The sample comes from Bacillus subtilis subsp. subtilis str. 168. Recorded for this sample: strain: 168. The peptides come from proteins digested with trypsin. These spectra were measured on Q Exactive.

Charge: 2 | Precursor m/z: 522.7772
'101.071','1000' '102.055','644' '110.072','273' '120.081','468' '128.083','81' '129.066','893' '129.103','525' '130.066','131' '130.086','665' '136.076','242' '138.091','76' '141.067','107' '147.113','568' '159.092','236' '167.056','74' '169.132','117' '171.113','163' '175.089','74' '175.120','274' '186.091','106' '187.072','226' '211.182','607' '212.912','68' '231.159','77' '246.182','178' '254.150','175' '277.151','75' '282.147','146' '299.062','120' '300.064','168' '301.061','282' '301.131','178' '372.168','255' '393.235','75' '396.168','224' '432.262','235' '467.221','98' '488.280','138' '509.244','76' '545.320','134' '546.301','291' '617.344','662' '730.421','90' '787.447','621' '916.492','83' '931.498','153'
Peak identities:
147.113: y1
246.182: y2
432.262: y3
546.301: y4
617.344: y5
730.421: y6
787.447: y7
916.492: y8
129.066: b2
129.103: y1-H2O
130.086: y1-NH3
101.071: a2
171.113: int GL
187.072: int EG
301.131: int NW
372.168: int ANW
102.055: imm(E)
159.092: imm(W)
Possible peptides: {"GAEGLANWVK": "99%"}
Elemental formula: C47H73N13O14; Calculated monoisotopic mass: 1043.5400 Da; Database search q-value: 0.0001; Protein: Pyruvate carboxylase (pyc, Q9KWU4); Order not fixed by the main ion series: G1-A2